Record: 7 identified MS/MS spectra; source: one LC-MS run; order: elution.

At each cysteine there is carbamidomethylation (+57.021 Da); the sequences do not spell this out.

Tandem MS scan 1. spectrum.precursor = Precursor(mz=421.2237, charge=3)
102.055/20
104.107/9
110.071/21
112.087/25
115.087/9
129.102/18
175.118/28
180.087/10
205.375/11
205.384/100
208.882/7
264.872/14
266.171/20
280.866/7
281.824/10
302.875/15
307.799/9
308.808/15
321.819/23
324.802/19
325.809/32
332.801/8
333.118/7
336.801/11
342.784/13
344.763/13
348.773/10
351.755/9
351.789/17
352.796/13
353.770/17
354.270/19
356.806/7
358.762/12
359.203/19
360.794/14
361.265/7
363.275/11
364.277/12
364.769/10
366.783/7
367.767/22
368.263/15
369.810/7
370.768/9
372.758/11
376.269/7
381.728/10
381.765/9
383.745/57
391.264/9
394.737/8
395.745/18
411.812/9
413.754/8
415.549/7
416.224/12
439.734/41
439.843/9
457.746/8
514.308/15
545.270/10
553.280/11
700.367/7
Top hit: RATSEGESLRR, 90%
Calculated mass: 1260.6535 Da | Matched intensity: 18% | Cleavages seen: 5 of 10 | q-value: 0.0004 | From protein: Striated muscle-specific serine/threonine-protein kinase (Speg, Q62407) | Residues: 2496-2506 | Species: Mus musculus
Fragment annotation: 175.12 -> y1+ | 266.17 -> y4++ | 359.20 -> y6++ | 553.28 -> y10++ | 416.22 -> b4+ | 545.27 -> b5+ | 514.31 -> y4-NH3+ | 700.37 -> y6-NH3+ | 415.55 -> p-NH3+++ | 102.06 -> imm E | 112.09 -> imm R-NH3

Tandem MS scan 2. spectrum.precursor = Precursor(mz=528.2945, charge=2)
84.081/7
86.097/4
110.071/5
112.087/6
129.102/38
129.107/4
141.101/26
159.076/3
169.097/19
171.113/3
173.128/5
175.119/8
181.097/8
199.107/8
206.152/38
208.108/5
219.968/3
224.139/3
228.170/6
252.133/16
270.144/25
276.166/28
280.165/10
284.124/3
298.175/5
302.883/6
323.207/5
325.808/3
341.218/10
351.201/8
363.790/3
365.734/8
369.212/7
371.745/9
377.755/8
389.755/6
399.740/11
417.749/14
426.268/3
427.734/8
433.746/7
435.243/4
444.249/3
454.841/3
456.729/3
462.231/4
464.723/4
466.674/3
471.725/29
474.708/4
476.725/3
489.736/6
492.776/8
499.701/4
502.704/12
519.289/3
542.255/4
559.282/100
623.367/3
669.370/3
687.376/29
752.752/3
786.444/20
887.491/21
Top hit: APTVKPGETR, 99%
Calculated mass: 1054.5771 Da | Matched intensity: 60% | Cleavages seen: 8 of 9 | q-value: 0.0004 | From protein: Titin (Ttn, A2ASS6) | Residues: 862-871 | Species: Mus musculus
Fragment annotation: 175.12 -> y1+ | 276.17 -> y2+ | 462.23 -> y4+ | 559.28 -> y5+ | 687.38 -> y6+ | 786.44 -> y7+ | 887.49 -> y8+ | 444.25 -> y8++ | 492.78 -> y9++ | 169.10 -> b2+ | 270.14 -> b3+ | 369.21 -> b4+ | 542.26 -> y5-NH3+ | 669.37 -> y6-H2O+ | 435.24 -> y8-H2O++ | 252.13 -> b3-H2O+ | 351.20 -> b4-H2O+ | 141.10 -> a2+ | 341.22 -> a4+ | 519.29 -> p-H2O++ | 171.11 -> int(PT-CO) | 181.10 -> int(PT-H2O) | 199.11 -> int(PT) | 228.17 -> int(VK) | 280.17 -> int(PTV-H2O) | 284.12 -> int(PGE) | 298.18 -> int(PTV) | 426.27 -> int(PTVK) | 84.08 -> imm K-NH3 | 112.09 -> imm R-NH3

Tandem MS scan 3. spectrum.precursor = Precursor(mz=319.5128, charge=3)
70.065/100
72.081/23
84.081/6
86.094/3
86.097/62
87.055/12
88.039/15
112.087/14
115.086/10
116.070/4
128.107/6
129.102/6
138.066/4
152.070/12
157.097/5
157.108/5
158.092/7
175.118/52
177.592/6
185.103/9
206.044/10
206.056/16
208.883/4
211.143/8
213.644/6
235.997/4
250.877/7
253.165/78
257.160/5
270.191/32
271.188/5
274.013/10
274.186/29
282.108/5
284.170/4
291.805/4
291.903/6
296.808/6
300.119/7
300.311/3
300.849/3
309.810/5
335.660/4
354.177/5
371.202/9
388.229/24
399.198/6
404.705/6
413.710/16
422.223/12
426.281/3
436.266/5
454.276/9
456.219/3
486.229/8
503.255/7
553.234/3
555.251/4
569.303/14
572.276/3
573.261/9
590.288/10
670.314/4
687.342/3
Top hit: LRPSDNVR, 99%
Calculated mass: 955.5199 Da | Matched intensity: 75% | Cleavages seen: 7 of 7 | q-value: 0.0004 | From protein: non-specific serine/threonine protein kinase (Obscn, J9JIB2) | Residues: 88-95 | Species: Mus musculus
Fragment annotation: 175.12 -> y1+ | 274.19 -> y2+ | 388.23 -> y3+ | 503.26 -> y4+ | 590.29 -> y5+ | 687.34 -> y6+ | 422.22 -> y7++ | 270.19 -> b2+ | 454.28 -> b4+ | 569.30 -> b5+ | 157.11 -> y1-H2O+ | 158.09 -> y1-NH3+ | 257.16 -> y2-NH3+ | 371.20 -> y3-NH3+ | 486.23 -> y4-NH3+ | 572.28 -> y5-H2O+ | 573.26 -> y5-NH3+ | 670.31 -> y6-NH3+ | 335.66 -> y6-NH3++ | 413.71 -> y7-NH3++ | 253.17 -> b2-NH3+ | 436.27 -> b4-H2O+ | 426.28 -> a4+ | 282.11 -> int(PSD-H2O) | 300.12 -> int(PSD) | 456.22 -> int(RPSD) | 70.07 -> imm P | 72.08 -> imm V | 86.10 -> imm L/I | 87.06 -> imm N | 88.04 -> imm D | 112.09 -> imm R-NH3

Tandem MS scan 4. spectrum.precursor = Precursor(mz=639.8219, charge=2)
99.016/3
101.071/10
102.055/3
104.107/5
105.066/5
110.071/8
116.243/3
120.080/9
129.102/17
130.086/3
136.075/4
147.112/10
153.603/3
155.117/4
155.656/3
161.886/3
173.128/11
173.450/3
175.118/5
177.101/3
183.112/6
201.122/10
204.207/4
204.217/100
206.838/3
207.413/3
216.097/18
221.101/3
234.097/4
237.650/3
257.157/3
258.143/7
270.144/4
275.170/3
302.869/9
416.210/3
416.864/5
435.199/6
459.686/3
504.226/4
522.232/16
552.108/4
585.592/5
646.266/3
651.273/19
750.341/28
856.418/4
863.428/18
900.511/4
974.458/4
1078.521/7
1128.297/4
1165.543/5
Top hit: LSSQLVESCQK, 99%
Calculated mass: 1277.6286 Da | Matched intensity: 43% | Cleavages seen: 9 of 10 | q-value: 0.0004
Fragment annotation: 147.11 -> y1+ | 275.17 -> y2+ | 435.20 -> y3+ | 522.23 -> y4+ | 651.27 -> y5+ | 750.34 -> y6+ | 863.43 -> y7+ | 1078.52 -> y9+ | 1165.54 -> y10+ | 201.12 -> b2+ | 416.21 -> b4+ | 129.10 -> y1-H2O+ | 130.09 -> y1-NH3+ | 258.14 -> y2-NH3+ | 974.46 -> y8-NH3+ | 183.11 -> b2-H2O+ | 270.14 -> b3-H2O+ | 173.13 -> a2+ | 101.07 -> imm Q | 102.06 -> imm E

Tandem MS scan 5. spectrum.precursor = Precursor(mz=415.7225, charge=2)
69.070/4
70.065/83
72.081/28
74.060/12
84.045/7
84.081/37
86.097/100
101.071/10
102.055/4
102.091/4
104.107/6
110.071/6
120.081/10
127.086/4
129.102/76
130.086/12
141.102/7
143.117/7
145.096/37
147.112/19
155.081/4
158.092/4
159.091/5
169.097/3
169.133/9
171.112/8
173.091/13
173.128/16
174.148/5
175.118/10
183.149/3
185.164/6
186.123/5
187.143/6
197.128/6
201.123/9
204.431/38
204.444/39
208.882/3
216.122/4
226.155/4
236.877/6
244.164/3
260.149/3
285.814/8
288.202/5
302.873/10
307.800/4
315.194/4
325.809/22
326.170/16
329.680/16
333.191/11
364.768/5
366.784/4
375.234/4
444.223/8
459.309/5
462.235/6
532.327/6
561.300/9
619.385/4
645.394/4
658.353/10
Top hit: TAPVEWK, 98%
Calculated mass: 829.4334 Da | Matched intensity: 49% | Cleavages seen: 5 of 6 | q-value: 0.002 | From protein: Obscurin (Obscn, A2AAJ9) | Residues: 4157-4163 | Species: Mus musculus
Fragment annotation: 147.11 -> y1+ | 333.19 -> y2+ | 462.24 -> y3+ | 561.30 -> y4+ | 658.35 -> y5+ | 329.68 -> y5++ | 173.09 -> b2+ | 129.10 -> y1-H2O+ | 130.09 -> y1-NH3+ | 444.22 -> y3-H2O+ | 155.08 -> b2-H2O+ | 74.06 -> a1+ | 145.10 -> a2+ | 326.17 -> int(PVE) | 70.07 -> imm P | 72.08 -> imm V | 84.05 -> imm E-H2O | 84.08 -> imm K-NH3 | 102.06 -> imm E | 159.09 -> imm W

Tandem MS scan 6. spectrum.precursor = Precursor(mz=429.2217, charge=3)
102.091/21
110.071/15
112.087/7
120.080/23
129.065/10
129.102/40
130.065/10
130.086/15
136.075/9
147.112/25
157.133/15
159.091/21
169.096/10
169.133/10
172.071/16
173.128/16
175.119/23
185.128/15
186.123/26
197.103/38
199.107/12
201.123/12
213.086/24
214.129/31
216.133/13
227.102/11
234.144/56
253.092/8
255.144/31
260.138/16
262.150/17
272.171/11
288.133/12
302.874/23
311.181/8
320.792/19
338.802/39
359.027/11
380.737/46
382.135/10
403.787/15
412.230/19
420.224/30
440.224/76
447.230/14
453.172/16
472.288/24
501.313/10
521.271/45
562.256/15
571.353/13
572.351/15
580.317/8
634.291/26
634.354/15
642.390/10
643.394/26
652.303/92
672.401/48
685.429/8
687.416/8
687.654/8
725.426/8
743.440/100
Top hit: GRPEPDITWSK, 99%
Calculated mass: 1284.6463 Da | Matched intensity: 40% | Cleavages seen: 8 of 10 | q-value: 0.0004 | From protein: Titin (Ttn, A2ASS6) | Residues: 19723-19733 | Species: Mus musculus
Fragment annotation: 147.11 -> y1+ | 234.14 -> y2+ | 420.22 -> y3+ | 521.27 -> y4+ | 634.35 -> y5+ | 214.13 -> b2+ | 311.18 -> b3+ | 440.22 -> b4+ | 652.30 -> b6+ | 129.10 -> y1-H2O+ | 130.09 -> y1-NH3+ | 216.13 -> y2-H2O+ | 197.10 -> b2-NH3+ | 260.14 -> b5-H2O++ | 634.29 -> b6-H2O+ | 412.23 -> a4+ | 112.09 -> imm R-NH3 | 159.09 -> imm W

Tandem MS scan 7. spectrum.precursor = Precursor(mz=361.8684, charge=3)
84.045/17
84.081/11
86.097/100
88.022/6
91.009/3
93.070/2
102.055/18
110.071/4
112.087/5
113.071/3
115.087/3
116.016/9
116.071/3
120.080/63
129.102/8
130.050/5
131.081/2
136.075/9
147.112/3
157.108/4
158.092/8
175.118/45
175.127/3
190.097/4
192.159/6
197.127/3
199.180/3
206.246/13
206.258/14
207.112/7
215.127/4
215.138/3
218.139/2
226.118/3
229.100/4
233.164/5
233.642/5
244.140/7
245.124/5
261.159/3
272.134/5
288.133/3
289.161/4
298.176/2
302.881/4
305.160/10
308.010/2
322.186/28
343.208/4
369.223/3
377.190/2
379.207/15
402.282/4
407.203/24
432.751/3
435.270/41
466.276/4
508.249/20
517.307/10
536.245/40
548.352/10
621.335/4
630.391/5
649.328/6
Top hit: RSYEIIFR, 99%
Calculated mass: 1082.5873 Da | Matched intensity: 71% | Cleavages seen: 6 of 7 | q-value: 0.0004 | From protein: Basement membrane-specific heparan sulfate proteoglycan core protein (Hspg2, Q05793) | Residues: 1457-1464 | Species: Mus musculus
Fragment annotation: 175.12 -> y1+ | 322.19 -> y2+ | 435.27 -> y3+ | 218.14 -> y3++ | 548.35 -> y4+ | 244.14 -> b2+ | 407.20 -> b3+ | 536.25 -> b4+ | 649.33 -> b5+ | 157.11 -> y1-H2O+ | 158.09 -> y1-NH3+ | 305.16 -> y2-NH3+ | 379.21 -> a3+ | 508.25 -> a4+ | 621.34 -> a5+ | 233.16 -> int(IF-CO) | 261.16 -> int(IF) | 84.05 -> imm E-H2O | 86.10 -> imm L/I | 102.06 -> imm E | 112.09 -> imm R-NH3 | 120.08 -> imm F | 136.08 -> imm Y

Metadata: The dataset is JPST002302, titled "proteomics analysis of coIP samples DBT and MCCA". The sample originates from Mus musculus. The sample: treatment: anti-DBT antibody pull-down. Peptides were produced with trypsin as the protease. Setup: Q Exactive, HCD.